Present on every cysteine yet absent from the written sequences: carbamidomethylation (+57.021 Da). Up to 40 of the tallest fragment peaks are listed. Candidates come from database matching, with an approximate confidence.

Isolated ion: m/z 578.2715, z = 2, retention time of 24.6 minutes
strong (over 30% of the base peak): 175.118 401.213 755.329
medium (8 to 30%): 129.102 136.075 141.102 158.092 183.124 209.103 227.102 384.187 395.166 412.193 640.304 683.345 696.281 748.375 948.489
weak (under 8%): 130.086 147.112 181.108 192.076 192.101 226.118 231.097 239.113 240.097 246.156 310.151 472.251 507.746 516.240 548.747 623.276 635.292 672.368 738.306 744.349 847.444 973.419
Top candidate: (+26.02)-RNDLDDPER
Posterior probability: 0.85
Modifications: an acetaldehyde adduct on the N-terminus
Precursor mass error: -2.7 ppm
Protein: Splicing factor 3B subunit 3 (SF3B3, Q15393)
Residues: 275-283
Species: Homo sapiens
Precursor neutral mass: 1154.528 Da
Order not fixed by the main ion series: N2-D3, L4-D5, P7-E8
Annotation:
* 175.12 = y1
* 401.21 = y3
* 516.24 = y4
* 744.35 = y6
* 973.42 = y8
* 183.12 = b1
* 412.19 = b3
* 640.30 = b5
* 755.33 = b6
* 158.09 = y1-NH3
* 384.19 = y3-NH3
* 395.17 = b3-NH3
* 623.28 = b5-NH3
* 738.31 = b6-NH3
* 227.10 = internal-PE

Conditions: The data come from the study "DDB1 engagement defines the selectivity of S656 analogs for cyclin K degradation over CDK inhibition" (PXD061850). The material is from Homo sapiens. Sample conditions: strain: OCI-AML5; material: cells. Protease used: trypsin. The peptide ions were fragmented by HCD; the mass spectrometer was Q Exactive HF.